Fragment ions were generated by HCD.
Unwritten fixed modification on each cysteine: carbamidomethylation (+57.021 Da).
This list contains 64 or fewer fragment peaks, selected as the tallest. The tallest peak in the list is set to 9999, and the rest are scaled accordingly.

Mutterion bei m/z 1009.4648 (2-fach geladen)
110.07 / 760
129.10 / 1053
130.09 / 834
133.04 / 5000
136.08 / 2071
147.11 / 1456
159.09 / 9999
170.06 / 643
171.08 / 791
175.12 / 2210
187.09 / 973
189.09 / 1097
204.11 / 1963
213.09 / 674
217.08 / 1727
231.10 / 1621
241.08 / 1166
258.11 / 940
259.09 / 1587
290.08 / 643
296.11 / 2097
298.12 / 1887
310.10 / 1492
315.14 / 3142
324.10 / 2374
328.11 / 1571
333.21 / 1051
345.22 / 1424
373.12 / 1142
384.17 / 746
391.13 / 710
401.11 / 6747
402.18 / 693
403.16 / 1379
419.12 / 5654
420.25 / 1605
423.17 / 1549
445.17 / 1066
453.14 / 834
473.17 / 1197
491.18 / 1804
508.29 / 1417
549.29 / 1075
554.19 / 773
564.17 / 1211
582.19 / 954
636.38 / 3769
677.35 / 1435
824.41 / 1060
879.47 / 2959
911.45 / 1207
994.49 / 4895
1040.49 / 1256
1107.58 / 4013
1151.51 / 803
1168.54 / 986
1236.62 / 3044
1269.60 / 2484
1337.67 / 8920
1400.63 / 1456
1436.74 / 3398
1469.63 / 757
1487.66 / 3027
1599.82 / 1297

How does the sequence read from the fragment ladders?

With m/z 1009.4648 and charge 2+, the precursor has a neutral mass of 2016.915 Da.

y-ion series, C-terminus onward, starting at 19.018 (water plus a proton):
y1 175.12: +156.10 = R
y3 345.22: +170.10 = possibly A + V, or G + L/I (order not shown)
y4 508.29: +163.07 = Y
y5 636.38: +128.09 = K
y7 879.47: +243.09 = possibly D + Q, or E + N, or G + W (order not shown)
y8 994.49: +115.02 = D
y9 1107.58: +113.09 = L/I
y10 1236.62: +129.04 = E
y11 1337.67: +101.05 = T
y12 1436.74: +99.07 = V
Between the last y ion and the whole peptide (MH+): 581.18 = residues left unassigned

Series: b; read from: N-terminus; start: a proton (1.007):
b2 259.09: +258.08 = a mass that would fit E + E
b3 419.12: +160.03 = C(+57.02)
b4 582.19: +163.07 = Y

What the steps support is [258.08]CYVTELD[243.09]KY[170.10]R; they leave the rest open. I and L are not distinguished.

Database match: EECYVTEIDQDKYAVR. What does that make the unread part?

258.08: EE, 258.085 by calculation
243.09: QD, 243.086 by calculation
170.10: AV, 170.106 by calculation
Peptide mass: 2016.910 Da (calculated).

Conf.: 0.99
Identified fragments: 133.04 (imm. C(cam)), 136.08 (imm. Y), 175.12 (y1), 231.10 (a2), 241.08 (b2-H2O), 259.09 (b2), 290.08 (internal EC), 296.11 (internal CY-CO), 324.10 (internal CY), 345.22 (y3), 391.13 (a3), 401.11 (b3-H2O), 419.12 (b3), 423.17 (internal CYV), 453.14 (internal ECY), 508.29 (y4), 554.19 (a4), 564.17 (b4-H2O), 582.19 (b4), 636.38 (y5), 879.47 (y7), 994.49 (y8), 1107.58 (y9), 1236.62 (y10), 1337.67 (y11), 1436.74 (y12)
Probably co-isolated: SEWQSMTQESFQESSVK/2 at m/z 1009.45, with 147.11 (y1), 217.08 (b2), 333.21 (y3), 403.16 (b3), 420.25 (y4), 549.29 (y5), 677.35 (y6), 824.41 (y7), 911.45 (y8), 1040.49 (y9), 1168.54 (y10), 1269.60 (y11), 1400.63 (y12), 1487.66 (y13)